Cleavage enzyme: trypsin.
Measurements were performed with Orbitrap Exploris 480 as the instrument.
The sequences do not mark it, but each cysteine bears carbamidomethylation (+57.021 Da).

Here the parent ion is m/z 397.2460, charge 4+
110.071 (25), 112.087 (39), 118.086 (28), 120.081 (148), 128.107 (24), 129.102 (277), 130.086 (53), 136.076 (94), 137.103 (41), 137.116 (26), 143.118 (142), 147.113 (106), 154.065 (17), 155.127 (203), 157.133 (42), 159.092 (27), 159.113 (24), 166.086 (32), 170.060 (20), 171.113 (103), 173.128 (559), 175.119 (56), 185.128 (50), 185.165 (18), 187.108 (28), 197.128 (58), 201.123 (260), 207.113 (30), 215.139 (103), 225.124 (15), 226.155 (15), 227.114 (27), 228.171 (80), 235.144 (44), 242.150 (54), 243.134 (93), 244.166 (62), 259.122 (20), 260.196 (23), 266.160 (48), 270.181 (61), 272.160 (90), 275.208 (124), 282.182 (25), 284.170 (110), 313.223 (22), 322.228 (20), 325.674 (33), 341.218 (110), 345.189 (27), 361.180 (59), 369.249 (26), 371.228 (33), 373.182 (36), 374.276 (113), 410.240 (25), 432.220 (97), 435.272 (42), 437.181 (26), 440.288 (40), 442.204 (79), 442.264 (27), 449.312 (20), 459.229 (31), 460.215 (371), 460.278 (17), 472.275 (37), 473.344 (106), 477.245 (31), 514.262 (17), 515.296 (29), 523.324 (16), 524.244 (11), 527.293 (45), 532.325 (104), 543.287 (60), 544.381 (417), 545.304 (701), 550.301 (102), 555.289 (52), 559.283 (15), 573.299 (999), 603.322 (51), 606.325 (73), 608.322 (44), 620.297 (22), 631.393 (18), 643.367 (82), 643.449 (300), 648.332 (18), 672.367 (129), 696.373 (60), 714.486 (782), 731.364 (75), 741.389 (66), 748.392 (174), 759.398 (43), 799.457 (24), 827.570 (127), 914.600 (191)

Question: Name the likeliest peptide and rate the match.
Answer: SRESLVSLAVAVVKK (almost certain, 99%)

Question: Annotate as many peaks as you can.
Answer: 147.113 (y1); 275.208 (y2); 374.276 (y3); 473.344 (y4); 544.381 (y5); 643.449 (y6); 322.228 (y6^2); 714.486 (y7); 827.570 (y8); 914.600 (y9); 373.182 (b3); 460.215 (b4); 573.299 (b5); 672.367 (b6); 759.398 (b7); 129.102 (y1-18); 130.086 (y1-17); 227.114 (b2-17); 442.204 (b4-18); 555.289 (b5-18); 741.389 (b7-18); 345.189 (a3); 432.220 (a4); 545.304 (a5); 143.118 (int AV-28); 157.133 (int LA-28); 159.113 (int VS-28); 171.113 (int AV); 173.128 (int SL-28); 185.128 (int LA); 187.108 (int VS); 201.123 (int SL); 228.171 (int VK); 242.150 (int AVA); 270.181 (int VAV); 272.160 (int SLA); 341.218 (int AVAV); 369.249 (int VAVV); 371.228 (int VSLA); 112.087 (immonium R-17)

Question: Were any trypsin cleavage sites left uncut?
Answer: Number missed: 2, directly after R2 and K14.

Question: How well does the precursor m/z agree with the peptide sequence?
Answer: The calculated m/z comes out at 397.2463, for an error of -0.9 ppm.

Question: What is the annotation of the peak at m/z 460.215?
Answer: What appears at m/z 460.215 is b4, namely the first 4 residues (SRES), charge 1+.

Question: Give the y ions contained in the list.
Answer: y1, y2, y3, y4, y5, y6, y7, y8 and y9.